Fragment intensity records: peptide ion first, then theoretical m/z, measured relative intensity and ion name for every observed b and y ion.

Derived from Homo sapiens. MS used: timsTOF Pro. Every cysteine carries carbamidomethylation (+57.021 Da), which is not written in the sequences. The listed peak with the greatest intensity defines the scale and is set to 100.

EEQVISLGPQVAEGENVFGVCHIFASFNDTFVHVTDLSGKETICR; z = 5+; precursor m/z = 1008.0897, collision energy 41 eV
259.092 41% b2
387.151 15% b3
448.234 16% y3
486.219 59% b4
532.282 28% y9++
599.304 23% b5
686.336 33% b6
758.383 47% y13++
799.420 15% b7
856.441 15% b8
863.440 9% y7
989.489 42% y17++
1046.510 100% y18++
1163.560 26% y20++
1247.108 41% b23++
1272.613 31% y22++
1320.642 14% b24++
1397.684 15% y24++

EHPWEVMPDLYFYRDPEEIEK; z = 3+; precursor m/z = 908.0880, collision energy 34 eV
267.109 14% b2
364.162 39% b3
389.239 57% y3
518.282 34% y4
550.241 71% b4
744.377 54% y6
772.848 100% b12++
801.396 14% y12++
907.436 16% y14++
989.943 81% b15++
1015.505 44% y8
1022.490 97% y16++
1087.012 17% y17++
1180.051 16% y18++
1224.054 19% b19++
1228.578 71% y19++

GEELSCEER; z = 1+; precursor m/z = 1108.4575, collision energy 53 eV
304.162 100% y2
316.114 37% b3
429.198 18% b4
433.204 35% y3
516.230 16% b5
593.235 43% y4
676.261 49% b6
680.267 35% y5
793.351 37% y6
805.303 66% b7
922.393 53% y7

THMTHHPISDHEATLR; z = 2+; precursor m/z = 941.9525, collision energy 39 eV
370.154 75% b3
389.251 44% y3
460.288 12% y4
471.202 52% b4
608.261 31% b5
726.389 39% y6
745.320 52% b6
841.416 82% y7
928.448 83% y8
1138.585 25% y10
1157.516 100% b10
1275.644 26% y11

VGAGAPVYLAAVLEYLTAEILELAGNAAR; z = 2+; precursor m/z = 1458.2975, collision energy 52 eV
246.156 100% y2
317.193 52% y3
356.193 48% b5
488.258 43% y5
552.314 82% b7
559.295 66% y6
672.379 68% y7
715.377 27% b8
801.421 77% y8
899.499 12% b10
914.505 33% y9
970.536 43% b11
1069.604 27% b12
1156.632 24% y11
1182.688 62% b13
1227.669 57% y12
1328.717 47% y13
1441.801 12% y14
1474.794 23% b15